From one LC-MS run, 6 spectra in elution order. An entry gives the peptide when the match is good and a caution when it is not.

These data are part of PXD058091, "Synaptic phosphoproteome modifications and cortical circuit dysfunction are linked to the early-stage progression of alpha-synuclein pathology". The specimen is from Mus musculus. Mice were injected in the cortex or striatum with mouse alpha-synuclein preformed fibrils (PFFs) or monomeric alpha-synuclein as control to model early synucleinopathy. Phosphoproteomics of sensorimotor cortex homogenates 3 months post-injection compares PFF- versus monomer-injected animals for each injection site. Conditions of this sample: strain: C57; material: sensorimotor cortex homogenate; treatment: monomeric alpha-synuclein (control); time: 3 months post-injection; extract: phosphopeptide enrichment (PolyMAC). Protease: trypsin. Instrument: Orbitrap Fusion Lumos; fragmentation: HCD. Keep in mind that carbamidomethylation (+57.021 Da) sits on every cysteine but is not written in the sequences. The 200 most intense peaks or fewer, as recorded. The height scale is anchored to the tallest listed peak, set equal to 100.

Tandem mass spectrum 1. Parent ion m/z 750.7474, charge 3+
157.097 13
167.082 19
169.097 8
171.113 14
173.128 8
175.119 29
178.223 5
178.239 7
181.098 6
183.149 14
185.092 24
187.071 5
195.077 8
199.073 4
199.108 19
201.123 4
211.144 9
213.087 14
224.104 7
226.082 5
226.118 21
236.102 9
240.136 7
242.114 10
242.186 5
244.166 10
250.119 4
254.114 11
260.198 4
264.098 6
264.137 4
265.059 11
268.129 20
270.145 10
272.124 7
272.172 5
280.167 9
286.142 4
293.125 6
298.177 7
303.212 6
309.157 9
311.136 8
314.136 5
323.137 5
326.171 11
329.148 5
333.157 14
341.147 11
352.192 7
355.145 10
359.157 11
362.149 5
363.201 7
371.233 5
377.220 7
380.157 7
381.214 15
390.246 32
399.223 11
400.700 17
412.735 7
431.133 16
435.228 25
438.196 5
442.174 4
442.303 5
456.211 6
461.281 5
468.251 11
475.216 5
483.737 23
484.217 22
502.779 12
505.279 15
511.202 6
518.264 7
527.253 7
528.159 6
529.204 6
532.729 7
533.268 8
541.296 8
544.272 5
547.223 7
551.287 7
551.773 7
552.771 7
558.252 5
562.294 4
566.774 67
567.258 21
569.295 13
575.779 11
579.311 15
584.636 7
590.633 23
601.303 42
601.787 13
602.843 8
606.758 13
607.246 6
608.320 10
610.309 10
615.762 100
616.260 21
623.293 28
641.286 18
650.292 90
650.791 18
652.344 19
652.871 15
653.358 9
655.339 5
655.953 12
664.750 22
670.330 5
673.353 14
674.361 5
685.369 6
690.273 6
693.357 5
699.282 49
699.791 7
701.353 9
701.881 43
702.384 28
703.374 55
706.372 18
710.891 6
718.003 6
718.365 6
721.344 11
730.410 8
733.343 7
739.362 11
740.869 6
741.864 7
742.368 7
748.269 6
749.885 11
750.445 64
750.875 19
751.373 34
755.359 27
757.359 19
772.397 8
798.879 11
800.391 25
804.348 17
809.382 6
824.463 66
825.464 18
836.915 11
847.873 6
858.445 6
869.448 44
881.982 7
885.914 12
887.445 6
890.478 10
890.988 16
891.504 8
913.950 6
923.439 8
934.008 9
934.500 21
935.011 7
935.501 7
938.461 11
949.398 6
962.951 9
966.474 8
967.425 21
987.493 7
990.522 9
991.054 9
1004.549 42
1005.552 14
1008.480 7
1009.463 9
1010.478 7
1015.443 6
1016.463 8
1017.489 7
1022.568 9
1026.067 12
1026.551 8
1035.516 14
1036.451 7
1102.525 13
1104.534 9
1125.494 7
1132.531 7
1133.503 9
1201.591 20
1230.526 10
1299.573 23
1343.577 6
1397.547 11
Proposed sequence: unknown

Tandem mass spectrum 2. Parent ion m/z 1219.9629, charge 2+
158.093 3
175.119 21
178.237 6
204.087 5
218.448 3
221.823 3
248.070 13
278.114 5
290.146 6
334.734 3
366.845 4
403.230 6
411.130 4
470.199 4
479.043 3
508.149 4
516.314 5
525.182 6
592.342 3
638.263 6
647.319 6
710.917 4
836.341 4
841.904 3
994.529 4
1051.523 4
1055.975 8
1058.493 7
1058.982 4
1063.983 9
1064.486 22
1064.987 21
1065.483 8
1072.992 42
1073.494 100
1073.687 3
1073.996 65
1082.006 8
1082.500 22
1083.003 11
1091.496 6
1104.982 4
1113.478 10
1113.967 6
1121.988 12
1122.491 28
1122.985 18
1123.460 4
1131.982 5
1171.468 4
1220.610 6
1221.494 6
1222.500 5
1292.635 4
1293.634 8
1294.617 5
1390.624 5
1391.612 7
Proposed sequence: SCYNLTNPS(+79.97)DSGRGS(+79.97)S(+79.97)LLDR, 15% or SCYNLTNPS(+79.97)DS(+79.97)GRGSS(+79.97)LLDR, 15% or SCYNLT(+79.97)NPS(+79.97)DSGRGSS(+79.97)LLDR, 10% or SCYNLTNPS(+79.97)DS(+79.97)GRGS(+79.97)SLLDR, 10% or none of these, 50%
The site of the modification is ambiguous.
Assigned peaks for the first candidate:
- 175.12: y1
- 290.15: y2
- 403.23: y3
- 516.31: y4
- 248.07: b2
- 411.13: b3
- 525.18: b4
- 638.26: b5
- 158.09: y1-NH3
- 508.15: b4-NH3

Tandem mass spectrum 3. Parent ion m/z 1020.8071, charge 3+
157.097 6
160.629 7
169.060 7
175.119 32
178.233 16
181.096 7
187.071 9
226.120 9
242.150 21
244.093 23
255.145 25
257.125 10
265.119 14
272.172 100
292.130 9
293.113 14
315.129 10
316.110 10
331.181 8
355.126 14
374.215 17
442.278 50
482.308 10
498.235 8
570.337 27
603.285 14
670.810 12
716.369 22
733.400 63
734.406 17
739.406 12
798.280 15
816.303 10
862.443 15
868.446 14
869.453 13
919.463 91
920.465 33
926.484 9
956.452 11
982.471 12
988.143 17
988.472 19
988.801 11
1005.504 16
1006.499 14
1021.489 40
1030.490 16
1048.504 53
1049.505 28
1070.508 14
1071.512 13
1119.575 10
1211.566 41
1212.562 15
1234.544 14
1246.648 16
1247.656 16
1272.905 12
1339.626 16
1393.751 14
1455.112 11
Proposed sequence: VRHFSQS(+79.97)EDTGNEVFGALHEEQPLPR as its M+1 isotope, 35% or VRHFS(+79.97)QSEDTGNEVFGALHEEQPLPR as its M+1 isotope, 35% or VRHFSQSEDT(+79.97)GNEVFGALHEEQPLPR as its M+1 isotope, 15%
The site of the modification is ambiguous.
Assigned peaks for the first candidate:
- 175.12: y1
- 272.17: y2
- 482.31: y4
- 739.41: y6
- 868.45: y7
- 1005.50: y8
- 1246.65: y11
- 255.15: y2-NH3
- 1211.57: y22-H3PO4++
- 670.81: b12-H3PO4++
- 242.15: GAL internal
- 869.45: y7 13C
- 1006.50: y8 13C
- 1247.66: y11 13C

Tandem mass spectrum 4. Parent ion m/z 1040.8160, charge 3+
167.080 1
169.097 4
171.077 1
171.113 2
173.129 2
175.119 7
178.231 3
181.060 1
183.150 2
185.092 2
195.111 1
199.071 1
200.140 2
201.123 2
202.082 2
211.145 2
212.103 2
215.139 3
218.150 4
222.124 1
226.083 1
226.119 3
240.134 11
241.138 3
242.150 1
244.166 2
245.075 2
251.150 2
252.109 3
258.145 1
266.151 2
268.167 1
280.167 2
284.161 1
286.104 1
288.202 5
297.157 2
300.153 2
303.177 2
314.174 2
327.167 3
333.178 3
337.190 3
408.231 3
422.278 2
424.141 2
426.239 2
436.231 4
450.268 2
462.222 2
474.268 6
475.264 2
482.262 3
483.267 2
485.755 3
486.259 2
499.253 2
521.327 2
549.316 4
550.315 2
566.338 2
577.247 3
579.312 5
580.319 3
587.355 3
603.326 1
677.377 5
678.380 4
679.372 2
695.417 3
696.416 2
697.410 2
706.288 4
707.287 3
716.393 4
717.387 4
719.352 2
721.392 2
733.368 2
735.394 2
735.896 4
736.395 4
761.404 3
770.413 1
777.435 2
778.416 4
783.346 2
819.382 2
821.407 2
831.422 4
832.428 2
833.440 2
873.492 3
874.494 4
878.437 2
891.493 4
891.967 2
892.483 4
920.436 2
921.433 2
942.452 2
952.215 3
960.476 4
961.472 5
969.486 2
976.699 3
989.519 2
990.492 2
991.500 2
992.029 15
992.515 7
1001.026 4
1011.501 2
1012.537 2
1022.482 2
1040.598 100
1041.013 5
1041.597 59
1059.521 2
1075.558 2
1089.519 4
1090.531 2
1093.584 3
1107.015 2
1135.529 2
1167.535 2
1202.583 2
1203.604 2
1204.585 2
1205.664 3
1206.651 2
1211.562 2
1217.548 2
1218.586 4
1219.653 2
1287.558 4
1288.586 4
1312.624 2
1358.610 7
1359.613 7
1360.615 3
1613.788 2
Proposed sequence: AVQHLQTISNLSENQAS(+79.97)EEEDELGELR as its M+1 isotope, 99%
Calculated mass: 3118.4092 Da
Assigned peaks:
- 175.12: y1
- 288.20: y2
- 474.27: y4
- 587.36: y5
- 716.39: y6
- 831.42: y7
- 960.48: y8
- 1089.52: y9
- 171.11: b2
- 436.23: b4
- 549.32: b5
- 677.38: b6
- 778.42: b7
- 891.49: b8
- 1205.66: b11
- 603.33: b11++
- 942.45: y8-H2O
- 1287.56: y11-H3PO4
- 1358.61: y12-H3PO4
- 266.15: b5-H2O++
- 761.40: b7-NH3
- 873.49: b8-H2O
- 874.49: b8-NH3
- 1075.56: b10-NH3
- 300.15: ELG internal
- 550.32: b5 13C
- 678.38: b6 13C
- 832.43: y7 13C
- 961.47: y8 13C
- 1090.53: y9 13C
- 1359.61: y12-H3PO4 13C
- 1360.62: y12-H3PO4 13C2

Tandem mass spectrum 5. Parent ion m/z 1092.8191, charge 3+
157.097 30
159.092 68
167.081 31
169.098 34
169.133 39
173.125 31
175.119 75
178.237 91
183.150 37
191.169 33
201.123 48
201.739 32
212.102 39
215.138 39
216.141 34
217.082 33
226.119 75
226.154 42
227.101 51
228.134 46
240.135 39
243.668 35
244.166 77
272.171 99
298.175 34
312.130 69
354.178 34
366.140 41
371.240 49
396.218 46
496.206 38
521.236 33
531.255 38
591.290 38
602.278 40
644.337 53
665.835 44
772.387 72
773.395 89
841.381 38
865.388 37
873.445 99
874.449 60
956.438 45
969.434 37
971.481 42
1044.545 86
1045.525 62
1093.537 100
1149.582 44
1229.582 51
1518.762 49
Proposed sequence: SGAWFFGSGPQQPSQDGTLS(+79.97)DTATGAGSEVPR as its M+1 isotope, 70% or S(+79.97)GAWFFGSGPQQPSQDGTLSDTATGAGSEVPR as its M+1 isotope, 5% or none of these, 25%
The site of the modification is ambiguous.
Assigned peaks for the first candidate:
- 175.12: y1
- 272.17: y2
- 371.24: y3
- 644.34: y6
- 772.39: y8
- 873.45: y9
- 1045.53: y11
- 1229.58: y13-H3PO4
- 354.18: PQQ internal
- 159.09: imm. W
- 773.40: y8 13C
- 874.45: y9 13C

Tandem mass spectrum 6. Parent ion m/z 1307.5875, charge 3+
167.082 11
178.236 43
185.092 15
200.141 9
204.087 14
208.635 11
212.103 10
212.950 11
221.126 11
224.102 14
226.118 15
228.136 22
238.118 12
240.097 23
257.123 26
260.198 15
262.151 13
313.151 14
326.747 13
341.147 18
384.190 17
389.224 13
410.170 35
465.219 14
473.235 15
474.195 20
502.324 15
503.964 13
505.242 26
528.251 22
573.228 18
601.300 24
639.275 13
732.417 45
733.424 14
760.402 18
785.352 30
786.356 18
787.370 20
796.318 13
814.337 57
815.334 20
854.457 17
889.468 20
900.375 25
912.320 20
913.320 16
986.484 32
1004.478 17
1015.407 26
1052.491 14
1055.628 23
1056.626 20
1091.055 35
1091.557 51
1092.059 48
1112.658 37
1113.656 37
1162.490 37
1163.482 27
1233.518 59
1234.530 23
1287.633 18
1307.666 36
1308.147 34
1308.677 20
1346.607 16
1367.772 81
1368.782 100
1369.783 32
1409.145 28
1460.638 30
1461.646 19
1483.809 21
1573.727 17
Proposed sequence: SEAENVGENSSPCSSGTQQVQGIINLAFDDGAEHESR as its M+1 isotope, 45% or SEAENVGENSSPCSSGTQQVQ(+0.98)GIINLAFDDGAEHESR, 20% or SEAENVGENSSPCSSGTQ(+0.98)QVQGIINLAFDDGAEHESR, 5% or SEAENVGENSSPCSSGTQQ(+0.98)VQGIINLAFDDGAEHESR, 5% or none of these, 25%
A deamidated peptide is hard to tell from a heavier isotope of the unmodified one.
Assigned peaks for the first candidate:
- 262.15: y2
- 528.25: y4
- 785.35: y7
- 900.38: y8
- 1015.41: y9
- 1162.49: y10
- 1233.52: y11
- 1346.61: y12
- 1460.64: y13
- 1573.73: y14
- 787.37: y14++
- 639.28: y5-H2O
- 573.23: y10-NH3++
- 786.36: y7 13C
- 1234.53: y11 13C
- 1461.65: y13 13C